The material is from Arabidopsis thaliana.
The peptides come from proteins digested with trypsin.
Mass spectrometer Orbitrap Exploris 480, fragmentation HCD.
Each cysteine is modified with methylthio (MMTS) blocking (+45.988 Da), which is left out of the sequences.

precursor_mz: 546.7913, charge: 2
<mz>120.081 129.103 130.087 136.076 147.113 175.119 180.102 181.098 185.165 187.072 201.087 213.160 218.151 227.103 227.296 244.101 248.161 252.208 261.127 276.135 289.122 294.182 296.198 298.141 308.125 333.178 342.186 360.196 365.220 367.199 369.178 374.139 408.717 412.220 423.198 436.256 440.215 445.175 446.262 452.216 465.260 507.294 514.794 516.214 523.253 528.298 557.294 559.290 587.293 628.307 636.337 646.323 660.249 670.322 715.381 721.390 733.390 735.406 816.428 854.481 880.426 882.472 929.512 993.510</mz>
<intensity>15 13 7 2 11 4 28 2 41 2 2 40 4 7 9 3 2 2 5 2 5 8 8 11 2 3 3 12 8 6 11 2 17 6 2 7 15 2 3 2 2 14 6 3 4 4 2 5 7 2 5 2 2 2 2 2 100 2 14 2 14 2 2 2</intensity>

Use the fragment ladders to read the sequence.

In neutral form, the 2+ precursor at m/z 546.7913 has a mass of 1091.568 Da.

Starting from water plus a proton (19.018), the y series reads from the C-terminus:
y1 147.113: +128.095 = K
y2 294.182: +147.069 = F
y3 365.220: +71.038 = A
y4 436.256: +71.036 = A
y5 507.294: +71.038 = A
y6 636.337: +129.043 = E
y7 733.390: +97.053 = P
y8 880.426: +147.036 = M(+15.99)
y9 993.510: +113.084 = L/I
The last y ion falls 99.07 short of MH+, which corresponds to V

We read the b series from the N-terminus, starting from a proton (1.007):
b2 213.160: +212.153 = a gap, perhaps L/I + V
b3 360.196: +147.036 = M(+15.99)

Peptide: VLM(ox)PEAAAFK | calculated mass: 1091.569 Da. The mass differences alone cannot distinguish L from I.

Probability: 99%
Explained peaks: immonium F = 120.081, y1-H2O = 129.103, y1-NH3 = 130.087, y1 = 147.113, a2 = 185.165, EA internal = 201.087, b2 = 213.160, PE internal = 227.103, LM(ox) internal = 261.127, y2 = 294.182, b3-CH4SO = 296.198, PEA internal = 298.141, b3-H2O = 342.186, b3 = 360.196, y3 = 365.220, y7^2 = 367.199, PEAA internal = 369.178, M(ox)PE internal = 374.139, y4 = 436.256, PEAAA internal = 440.215, M(ox)PEA internal = 445.175, y5 = 507.294, parent-CH4SO^2 = 514.794, y6 = 636.337, y7-H2O = 715.381, y7 = 733.390, b8-CH4SO = 735.406, y8-CH4SO = 816.428, y8 = 880.426, b9-CH4SO = 882.472, y9-CH4SO = 929.512, y9 = 993.510